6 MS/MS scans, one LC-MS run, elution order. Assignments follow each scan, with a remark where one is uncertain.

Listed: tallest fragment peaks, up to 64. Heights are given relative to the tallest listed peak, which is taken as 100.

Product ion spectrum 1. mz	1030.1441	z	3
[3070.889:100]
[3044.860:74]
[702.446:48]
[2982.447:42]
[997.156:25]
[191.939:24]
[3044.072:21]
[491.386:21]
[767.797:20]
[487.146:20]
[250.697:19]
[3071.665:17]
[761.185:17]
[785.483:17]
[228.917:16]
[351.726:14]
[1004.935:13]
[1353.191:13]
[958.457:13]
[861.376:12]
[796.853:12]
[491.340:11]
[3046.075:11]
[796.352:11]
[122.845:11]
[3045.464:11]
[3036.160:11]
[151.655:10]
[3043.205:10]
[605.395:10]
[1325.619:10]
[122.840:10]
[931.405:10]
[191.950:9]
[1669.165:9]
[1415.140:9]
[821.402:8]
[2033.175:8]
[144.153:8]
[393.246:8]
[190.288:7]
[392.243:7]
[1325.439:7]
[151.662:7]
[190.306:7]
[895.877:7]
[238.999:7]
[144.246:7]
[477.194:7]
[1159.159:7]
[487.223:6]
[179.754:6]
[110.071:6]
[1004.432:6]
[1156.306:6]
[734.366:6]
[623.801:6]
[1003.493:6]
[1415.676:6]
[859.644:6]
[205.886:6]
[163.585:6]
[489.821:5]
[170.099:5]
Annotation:
605.40 → y3
702.45 → y4
351.73 → y4(2+)
734.37 → b5
821.40 → b6
958.46 → b7
785.48 → y5-H3PO4
393.25 → y5-H3PO4(2+)
997.16 → precursor-H3PO4(3+)
110.07 → H immonium
Likeliest peptide: (tmtpro)-EGDGASHTSQGC(cam)VESAEPTT(ph)PPGK(tmtpro) isolated at M+1, probability 70%
Observed mass: 3087.410 Da (M+1 peak)

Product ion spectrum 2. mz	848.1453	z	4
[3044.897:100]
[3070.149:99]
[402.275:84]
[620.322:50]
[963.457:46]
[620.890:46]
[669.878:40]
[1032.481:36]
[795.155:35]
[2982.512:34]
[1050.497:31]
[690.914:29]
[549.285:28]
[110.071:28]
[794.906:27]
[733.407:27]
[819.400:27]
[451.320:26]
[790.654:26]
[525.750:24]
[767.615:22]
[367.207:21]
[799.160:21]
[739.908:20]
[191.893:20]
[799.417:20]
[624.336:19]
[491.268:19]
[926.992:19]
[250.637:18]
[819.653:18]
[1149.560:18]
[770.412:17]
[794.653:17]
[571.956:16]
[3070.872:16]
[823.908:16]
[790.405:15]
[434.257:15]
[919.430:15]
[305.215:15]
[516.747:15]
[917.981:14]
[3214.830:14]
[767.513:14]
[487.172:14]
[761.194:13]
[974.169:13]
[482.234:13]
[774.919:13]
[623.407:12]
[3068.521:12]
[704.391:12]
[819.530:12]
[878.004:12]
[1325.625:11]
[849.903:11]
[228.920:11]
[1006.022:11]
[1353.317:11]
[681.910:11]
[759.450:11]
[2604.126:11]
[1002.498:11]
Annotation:
451.32 → y1
402.28 → y4(2+)
669.88 → y9(2+)
571.96 → y12(3+)
434.26 → b1
549.29 → b2
620.32 → b3
733.41 → b4
963.46 → b6
1050.50 → b7
1149.56 → b8
620.89 → y9-H3PO4(2+)
704.39 → y10-H3PO4(2+)
739.91 → y11-H3PO4(2+)
1032.48 → b7-H2O
110.07 → H immonium
305.22 → whole tag
Likeliest peptide: (tmtpro)-EDALDDSVSSSS(ph)VHAS(ph)PLASS(ph)PVRK(tmtpro), probability 25%; (tmtpro)-EDALDDSVSSS(ph)SVHAS(ph)PLASS(ph)PVRK(tmtpro), probability 20%; (tmtpro)-EDALDDSVSS(ph)SSVHAS(ph)PLASS(ph)PVRK(tmtpro), probability 20%; (tmtpro)-EDALDDSVS(ph)SSSVHAS(ph)PLASS(ph)PVRK(tmtpro), probability 10%
The site of the modification is ambiguous.
Observed mass: 3388.552 Da

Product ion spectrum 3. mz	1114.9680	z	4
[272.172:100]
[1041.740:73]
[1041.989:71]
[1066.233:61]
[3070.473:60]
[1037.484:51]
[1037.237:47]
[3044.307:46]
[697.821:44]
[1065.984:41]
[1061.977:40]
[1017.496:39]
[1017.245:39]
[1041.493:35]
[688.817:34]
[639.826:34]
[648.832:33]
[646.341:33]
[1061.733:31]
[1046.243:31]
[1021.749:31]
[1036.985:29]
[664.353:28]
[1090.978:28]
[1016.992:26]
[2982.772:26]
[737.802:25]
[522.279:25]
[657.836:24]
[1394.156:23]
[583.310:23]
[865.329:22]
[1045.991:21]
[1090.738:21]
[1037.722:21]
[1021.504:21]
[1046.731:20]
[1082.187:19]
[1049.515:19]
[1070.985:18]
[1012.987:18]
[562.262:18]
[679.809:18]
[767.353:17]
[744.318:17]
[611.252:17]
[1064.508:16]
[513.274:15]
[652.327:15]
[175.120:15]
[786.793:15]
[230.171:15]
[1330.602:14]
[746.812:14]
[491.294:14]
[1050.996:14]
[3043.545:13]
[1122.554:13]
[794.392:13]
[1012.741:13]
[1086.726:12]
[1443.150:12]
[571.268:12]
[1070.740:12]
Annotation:
175.12 → y1
272.17 → y2
744.32 → y6
611.25 → y10(2+)
786.79 → y13(2+)
583.31 → b2
865.33 → b4
1443.15 → b20(2+)
646.34 → y6-H3PO4
562.26 → y10-H3PO4(2+)
737.80 → y13-H3PO4(2+)
652.33 → b3-H3PO4
767.35 → b4-H3PO4
794.39 → b9-H3PO4(2+)
1394.16 → b20-H3PO4(2+)
Likeliest peptide: (tmtpro)-YDS(ph)DGEK(tmtpro)SDDNLVVDVSNEDPSS(ph)PRGS(ph)PAHS(ph)PR, probability 40%; (tmtpro)-YDS(ph)DGEK(tmtpro)SDDNLVVDVS(ph)NEDPSS(ph)PRGSPAHS(ph)PR, probability 20%; (tmtpro)-YDS(ph)DGEK(tmtpro)SDDNLVVDVSNEDPS(ph)S(ph)PRGSPAHS(ph)PR, probability 10%; (tmtpro)-YDS(ph)DGEK(tmtpro)S(ph)DDNLVVDVSNEDPSS(ph)PRGSPAHS(ph)PR, probability 10%
The site of the modification is ambiguous.
Observed mass: 4455.843 Da

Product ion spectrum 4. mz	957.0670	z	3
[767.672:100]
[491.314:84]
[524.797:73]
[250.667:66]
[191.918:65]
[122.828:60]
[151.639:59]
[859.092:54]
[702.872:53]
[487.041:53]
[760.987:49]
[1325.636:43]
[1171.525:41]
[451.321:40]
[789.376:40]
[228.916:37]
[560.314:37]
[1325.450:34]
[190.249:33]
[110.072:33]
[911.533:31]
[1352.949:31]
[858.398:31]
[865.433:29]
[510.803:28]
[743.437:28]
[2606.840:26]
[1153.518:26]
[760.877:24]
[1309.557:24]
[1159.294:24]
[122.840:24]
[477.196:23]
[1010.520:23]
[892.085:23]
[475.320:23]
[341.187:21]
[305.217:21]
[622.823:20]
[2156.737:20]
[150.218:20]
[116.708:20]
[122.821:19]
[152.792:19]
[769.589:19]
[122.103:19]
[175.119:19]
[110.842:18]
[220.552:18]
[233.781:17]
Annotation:
175.12 → y1
789.38 → y7
475.32 → b2
743.44 → b5
911.53 → b7
524.80 → b8(2+)
560.31 → b9(2+)
858.40 → y8-H3PO4
1171.53 → y11-H3PO4
110.07 → H immonium
305.22 → whole tag
Likeliest peptide: (tmtpro)-GLPNGPAHAFS(ph)S(ph)PSES(ph)PDSTVDR, probability 85%
Modified residues: a TMTpro tag on the N-terminus, phosphorylation on S11, phosphorylation on S12 and phosphorylation on S16; Elemental formula: C106[13C]7H177N30[15N]2O49P3; Monoisotopic mass: 2868.1731 Da; Precursor mass error: +2.1 ppm; Share of listed intensity explained: 22%; Observed mass: 2868.179 Da

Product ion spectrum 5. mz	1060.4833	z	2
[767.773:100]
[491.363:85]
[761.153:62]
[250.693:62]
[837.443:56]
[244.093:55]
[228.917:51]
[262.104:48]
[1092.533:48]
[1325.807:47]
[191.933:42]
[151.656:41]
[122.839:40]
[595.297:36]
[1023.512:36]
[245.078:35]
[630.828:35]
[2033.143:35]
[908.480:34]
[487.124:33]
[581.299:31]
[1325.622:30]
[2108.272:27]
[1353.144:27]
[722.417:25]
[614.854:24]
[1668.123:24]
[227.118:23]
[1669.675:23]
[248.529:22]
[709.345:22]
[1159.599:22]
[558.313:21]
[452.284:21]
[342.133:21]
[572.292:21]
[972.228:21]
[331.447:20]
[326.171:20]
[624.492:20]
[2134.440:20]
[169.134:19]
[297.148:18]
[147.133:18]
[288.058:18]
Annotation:
262.10 → y2
452.28 → b1
722.42 → b4
837.44 → b5
908.48 → b6
1023.51 → b7
244.09 → y2-H2O
245.08 → y2-NH3
1092.53 → b8-H3PO4
326.17 → int(PVE)
Likeliest peptide: (tmtpro)-FGNVDADS(ph)PVEETIQD, probability 90%
Modified residues: a TMTpro tag on the N-terminus and phosphorylation on S8; Elemental formula: C81[13C]7H136N19[15N]2O37P; Monoisotopic mass: 2118.9319 Da; Precursor mass error: +9.5 ppm; Share of listed intensity explained: 25%; Observed mass: 2118.952 Da; Specificity: one end was not made by the enzyme

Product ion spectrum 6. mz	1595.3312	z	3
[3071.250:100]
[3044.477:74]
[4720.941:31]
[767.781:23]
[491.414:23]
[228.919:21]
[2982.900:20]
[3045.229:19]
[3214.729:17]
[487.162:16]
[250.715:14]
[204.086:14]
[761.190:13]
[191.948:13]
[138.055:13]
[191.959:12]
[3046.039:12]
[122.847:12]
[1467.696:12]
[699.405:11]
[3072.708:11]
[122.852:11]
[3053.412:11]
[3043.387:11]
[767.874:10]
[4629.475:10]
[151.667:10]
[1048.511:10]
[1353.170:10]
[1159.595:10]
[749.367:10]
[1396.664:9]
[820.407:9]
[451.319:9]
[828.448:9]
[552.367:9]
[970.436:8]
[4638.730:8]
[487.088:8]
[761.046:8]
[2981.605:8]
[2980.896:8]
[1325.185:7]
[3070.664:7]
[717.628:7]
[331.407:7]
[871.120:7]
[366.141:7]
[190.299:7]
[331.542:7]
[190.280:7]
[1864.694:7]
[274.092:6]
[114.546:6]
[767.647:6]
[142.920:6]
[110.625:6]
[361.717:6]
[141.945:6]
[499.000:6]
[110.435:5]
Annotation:
451.32 → y1
552.37 → y2
699.41 → y3
828.45 → y4
749.37 → b4
820.41 → b5
1048.51 → b7
1396.66 → b11
1467.70 → b12
Likeliest peptide: (tmtpro)-DAEEALDSFGGAPLDNS(ph)ADDADADGPGDS(ph)GDGEDELEM(ox)TK(tmtpro) isolated at M+1, probability 50%; (tmtpro)-DAEEALDSFGGAPLDN(deam)S(ph)ADDADADGPGDS(ph)GDGEDELEM(ox)TK(tmtpro), probability 5%
Deamidation and a 13C precursor both add about 1 Da.
Observed mass: 4782.972 Da (M+1 peak)

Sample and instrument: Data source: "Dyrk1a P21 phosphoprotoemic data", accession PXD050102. The sample material stems from Mus musculus. The study characterises knock-in mice carrying a human autism-linked Dyrk1a frameshift mutation (I48K) and tests whether early chronic lithium treatment rescues their phenotypes. Whole-brain phospho-proteomes were compared between wild-type and mutant mice, vehicle- or lithium-treated, at postnatal day 21. Only two fraction runs are deposited, so each run likely holds several conditions. Sample conditions: material: whole brain; time: postnatal day 21; extract: phosphopeptide immunoaffinity enrichment. Protein digestion was performed with trypsin. The measurements used Orbitrap Fusion as the mass spectrometer and HCD for fragmentation.